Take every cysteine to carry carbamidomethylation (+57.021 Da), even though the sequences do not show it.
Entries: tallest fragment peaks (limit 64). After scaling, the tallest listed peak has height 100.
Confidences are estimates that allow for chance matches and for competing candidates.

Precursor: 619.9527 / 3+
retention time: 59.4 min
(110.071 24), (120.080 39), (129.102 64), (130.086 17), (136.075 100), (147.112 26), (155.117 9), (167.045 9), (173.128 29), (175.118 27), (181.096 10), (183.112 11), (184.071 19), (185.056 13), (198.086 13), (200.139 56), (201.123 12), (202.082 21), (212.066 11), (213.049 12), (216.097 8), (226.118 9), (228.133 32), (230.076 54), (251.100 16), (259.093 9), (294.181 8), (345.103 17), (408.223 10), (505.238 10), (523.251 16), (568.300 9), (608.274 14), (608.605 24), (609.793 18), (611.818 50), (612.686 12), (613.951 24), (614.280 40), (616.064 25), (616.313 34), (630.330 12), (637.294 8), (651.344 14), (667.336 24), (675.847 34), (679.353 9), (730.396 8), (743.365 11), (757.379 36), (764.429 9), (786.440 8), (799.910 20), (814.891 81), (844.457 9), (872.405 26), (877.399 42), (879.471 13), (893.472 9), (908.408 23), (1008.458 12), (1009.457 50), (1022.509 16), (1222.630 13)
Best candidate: NN(+0.98)DYQSIEELKDNFK (prob. 0.80) or N(+0.98)NDYQSIEELKDNFK (prob. 0.20)
Source protein: Bromodomain-containing protein 7 (BRD7, Q9NPI1); Residues: 187-201; Observed mass: 1856.836 Da
Matched peaks for the first candidate:
120.080,imm. F
129.102,y1-H2O
130.086,y1-NH3
136.075,imm. Y
147.112,y1
173.128,internal SI-CO
183.112,internal SI-H2O
198.086,internal QS-H2O
201.123,internal SI
202.082,a2
212.066,b2-H2O
213.049,b2-NH3
216.097,internal QS
230.076,b2
259.093,internal EE
294.181,y2
345.103,b3
408.223,y3
505.238,y4-H2O
523.251,y4
568.300,y9(2+)
611.818,y10(2+)
613.951,precursor-H2O(3+)
614.280,precursor-NH3(3+)
651.344,y5
667.336,y11-NH3(2+)
675.847,y11(2+)
757.379,y12(2+)
764.429,y6
814.891,y13(2+)
872.405,y14(2+)
893.472,y7
1022.509,y8
1222.630,y10

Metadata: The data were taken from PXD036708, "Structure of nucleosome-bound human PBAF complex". Sample: Homo sapiens. Experimental condition: strain: Expi293F; material: purified recombinant PBAF complex bound to acetylated nucleosome; treatment: DSS cross-linking with ADP-BeF3. The protein sample was treated with trypsin for digestion. MS2 spectra: HCD, acquired on Q Exactive.